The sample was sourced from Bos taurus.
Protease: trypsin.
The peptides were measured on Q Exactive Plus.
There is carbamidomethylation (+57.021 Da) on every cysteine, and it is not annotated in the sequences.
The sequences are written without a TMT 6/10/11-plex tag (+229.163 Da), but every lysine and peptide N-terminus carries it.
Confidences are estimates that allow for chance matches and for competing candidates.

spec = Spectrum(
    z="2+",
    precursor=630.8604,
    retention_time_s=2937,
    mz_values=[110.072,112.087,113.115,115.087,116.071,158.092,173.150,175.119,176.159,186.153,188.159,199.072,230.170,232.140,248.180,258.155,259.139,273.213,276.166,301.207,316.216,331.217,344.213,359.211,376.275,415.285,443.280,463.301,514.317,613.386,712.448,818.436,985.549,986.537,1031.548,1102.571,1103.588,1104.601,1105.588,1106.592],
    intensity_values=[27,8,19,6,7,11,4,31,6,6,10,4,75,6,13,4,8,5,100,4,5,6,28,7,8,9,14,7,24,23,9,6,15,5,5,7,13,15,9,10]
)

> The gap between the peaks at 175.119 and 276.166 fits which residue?
The spacing comes out at 101.047. That corresponds to threonine (T), residue mass 101.048.

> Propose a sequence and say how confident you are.
  NVAVVTGDTR (confident, 99%)

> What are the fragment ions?
y1	175.119
y2	276.166
y8	818.436
b1	344.213
b2	443.280
b3	514.317
b4	613.386
b5	712.448
b8	985.549
y1-NH3	158.092
y2-H2O	258.155
y2-NH3	259.139
a1	316.216
a2	415.285
imm R-NH3	112.087
cleaved tag	230.170

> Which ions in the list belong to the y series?
y1, y2 and y8.

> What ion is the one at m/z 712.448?
The annotation at m/z 712.448 is b5, which stands for the first 5 residues (NVAVV), charge 1+.